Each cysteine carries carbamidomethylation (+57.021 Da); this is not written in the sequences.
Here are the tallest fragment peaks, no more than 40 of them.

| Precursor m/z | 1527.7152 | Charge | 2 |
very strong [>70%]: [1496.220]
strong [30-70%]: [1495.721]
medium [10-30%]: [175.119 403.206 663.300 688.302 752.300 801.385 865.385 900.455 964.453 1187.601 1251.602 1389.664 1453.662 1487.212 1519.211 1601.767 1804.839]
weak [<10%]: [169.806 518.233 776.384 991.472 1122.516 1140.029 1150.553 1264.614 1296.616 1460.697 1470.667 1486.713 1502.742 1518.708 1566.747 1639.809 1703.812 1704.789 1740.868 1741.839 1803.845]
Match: ALYDAELSQMQTHISDTSVVLSM(+15.99)DNNR, probability 99%
Elemental formula: C126H204N36O48S2 | Precursor mass error: +2.9 ppm | Matched intensity: 88% | Backbone bonds with an ion: 17 of 26 | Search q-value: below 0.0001 | Measured neutral mass: 3053.416 Da
Interpreted peaks:
1496.220  precursor-CH4SO^2+ isotope
1495.721  precursor-CH4SO^2+
403.206  y3
1453.662  y13
1519.211  precursor-NH3^2+
1389.664  y13-CH4SO
865.385  y7
752.300  y6
1251.602  y11
1601.767  b14
1804.839  y16
964.453  y8
1187.601  y11-CH4SO
663.300  b6
688.302  y6-CH4SO
801.385  b14^2+
175.119  y1
900.455  y8-CH4SO
1639.809  y15-CH4SO
1703.812  y15
1502.742  y14-CH4SO
776.384  b7
1566.747  y14
1518.708  precursor-H2O^2+
1296.616  y23^2+
1122.516  b10
518.233  y4
1150.553  y10
991.472  b9
1470.667  b13-H2O
1264.614  y23-CH4SO^2+
1140.029  y20^2+

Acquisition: The analysed material came from Homo sapiens. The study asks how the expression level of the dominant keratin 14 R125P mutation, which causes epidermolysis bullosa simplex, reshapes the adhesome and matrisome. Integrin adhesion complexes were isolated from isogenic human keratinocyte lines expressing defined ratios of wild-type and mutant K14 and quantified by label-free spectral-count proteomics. Protease used: trypsin. Spectrometer: Q Exactive HF.